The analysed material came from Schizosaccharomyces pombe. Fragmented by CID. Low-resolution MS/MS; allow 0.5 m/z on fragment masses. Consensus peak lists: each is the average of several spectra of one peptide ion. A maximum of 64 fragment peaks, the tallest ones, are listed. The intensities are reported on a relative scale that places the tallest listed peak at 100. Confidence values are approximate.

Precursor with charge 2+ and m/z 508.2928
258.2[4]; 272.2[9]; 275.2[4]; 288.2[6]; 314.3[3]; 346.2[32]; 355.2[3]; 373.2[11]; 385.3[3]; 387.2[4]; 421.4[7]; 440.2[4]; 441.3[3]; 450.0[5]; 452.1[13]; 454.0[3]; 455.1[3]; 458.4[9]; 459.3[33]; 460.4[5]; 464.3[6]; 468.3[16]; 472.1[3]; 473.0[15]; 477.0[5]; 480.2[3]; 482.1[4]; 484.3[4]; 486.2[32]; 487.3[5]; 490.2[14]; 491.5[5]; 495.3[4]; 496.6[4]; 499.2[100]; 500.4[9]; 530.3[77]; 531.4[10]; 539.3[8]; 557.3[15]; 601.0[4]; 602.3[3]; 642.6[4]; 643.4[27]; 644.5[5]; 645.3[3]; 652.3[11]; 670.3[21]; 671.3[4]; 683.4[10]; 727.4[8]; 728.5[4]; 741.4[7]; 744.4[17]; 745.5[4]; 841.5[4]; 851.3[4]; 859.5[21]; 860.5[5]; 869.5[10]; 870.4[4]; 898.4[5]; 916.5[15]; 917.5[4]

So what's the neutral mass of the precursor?
M = (m/z − 1.00728) × 2 = 1014.571 Da.

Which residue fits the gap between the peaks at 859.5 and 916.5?
The distance between the peaks is 57.0, which fits the residue mass of glycine (G), 57.0.

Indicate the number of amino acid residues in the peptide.
Length: 10 residues.

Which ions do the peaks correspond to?
275.2 → y(2) +QK
346.2 → y(3) +A
459.3 → y(4) +I
530.3 → y(5) +A
643.4 → y(6) +L
744.4 → y(7) +T
859.5 → y(8) +D
916.5 → y(9) +G
272.2 → b(3) +VGD
373.2 → b(4) +T
486.2 → b(5) +L
557.3 → b(6) +A
670.3 → b(7) +I
741.4 → b(8) +A
869.5 → b(9) +Q
258.2 → y(2)-NH3
727.4 → y(7)-NH3
898.4 → y(9)-H2O
355.2 → b(4)-H2O
468.3 → b(5)-H2O
539.3 → b(6)-H2O
652.3 → b(7)-H2O
499.2 → p-H2O++
460.4 → y(4) iso1
487.3 → b(5) iso1
531.4 → y(5) iso1
644.5 → y(6) iso1
671.3 → b(7) iso1
728.5 → y(7)-NH3 iso1
745.5 → y(7) iso1
860.5 → y(8) iso1
870.4 → b(9) iso1
917.5 → y(9) iso1

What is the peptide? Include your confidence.
VGDTLAIAQK
Probability: 99%